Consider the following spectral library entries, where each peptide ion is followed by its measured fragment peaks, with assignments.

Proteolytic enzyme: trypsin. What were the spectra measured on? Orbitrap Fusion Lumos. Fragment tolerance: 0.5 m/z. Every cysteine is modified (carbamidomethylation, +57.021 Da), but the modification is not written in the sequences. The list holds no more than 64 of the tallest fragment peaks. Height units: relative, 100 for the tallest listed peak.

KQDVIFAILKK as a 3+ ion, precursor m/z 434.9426
185.24	6	?
191.15	6	?
219.28	8	?
222.26	7	?
240.18	6	b2-NH3+
242.25	22	?
251.31	10	y4++
257.25	10	b2+
260.31	6	?
275.30	26	y2+
286.95	11	y5++
298.34	6	?
321.36	9	?
332.29	17	?
337.30	5	?
343.24	11	?
354.31	7	b3-H2O+
355.36	9	?
360.31	26	y6++
360.94	5	?
370.43	5	?
371.32	7	y3-NH3+
372.27	14	b3+
382.24	5	?
385.18	5	?
388.40	44	y3+
416.54	7	?
417.33	9	?
425.42	6	?
426.37	10	?
429.38	7	?
443.33	11	a4+
445.39	8	?
450.31	19	?
453.35	7	b4-H2O+
454.28	26	b4-NH3+
456.31	6	?
467.36	4	?
471.33	87	b4+
485.37	5	?
501.44	57	y4+
523.97	5	y9++
532.38	5	?
539.46	5	?
544.37	6	?
546.42	6	?
550.31	8	?
556.43	19	?
567.37	21	b5-NH3+
572.46	94	y5+
579.61	9	?
584.39	100	b5+
588.39	4	?
591.42	5	?
603.35	5	?
631.39	5	?
641.44	18	?
703.46	6	?
714.40	5	b6-NH3+
719.50	100	y6+
720.39	8	y6+ M+1
731.45	33	b6+
802.46	23	b7+
832.61	8	y7+
Chance of being right: 99%

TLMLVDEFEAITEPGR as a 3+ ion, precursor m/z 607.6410
187.11	19	a2+
215.21	15	b2+
245.22	5	?
312.26	5	y3-NH3+
328.17	9	b3-H2O+
329.25	28	y3+
346.14	13	b3+
427.24	11	?
441.29	5	?
445.22	8	?
458.26	26	y4+
459.27	12	?
494.33	8	?
518.36	4	?
521.34	6	?
540.32	7	?
543.49	5	?
558.42	11	b5+
559.32	100	y5+
563.35	5	?
569.59	5	?
572.38	6	?
574.36	6	?
580.34	5	?
586.39	10	?
588.26	8	?
590.35	14	?
592.26	5	?
599.52	6	?
655.31	5	?
657.43	23	?
672.38	39	y6+
674.53	6	?
688.39	6	?
691.36	7	?
703.47	6	?
706.38	5	?
717.36	6	?
728.49	5	?
733.54	5	?
743.43	47	y7+
770.54	35	?
784.41	9	b7-H2O+
788.33	6	?
802.46	17	b7+
804.50	5	?
811.42	5	?
818.49	5	?
836.46	6	?
846.42	4	?
854.54	7	?
869.60	7	?
872.46	22	y8+
876.69	5	?
917.54	7	?
931.48	5	b8-H2O+
949.50	12	b8+
1000.61	6	?
1019.53	12	y9+
1078.58	11	b9+
1131.62	5	?
1149.59	10	b10+
1263.71	11	y11+
1362.71	5	y12+
Chance of being right: 99%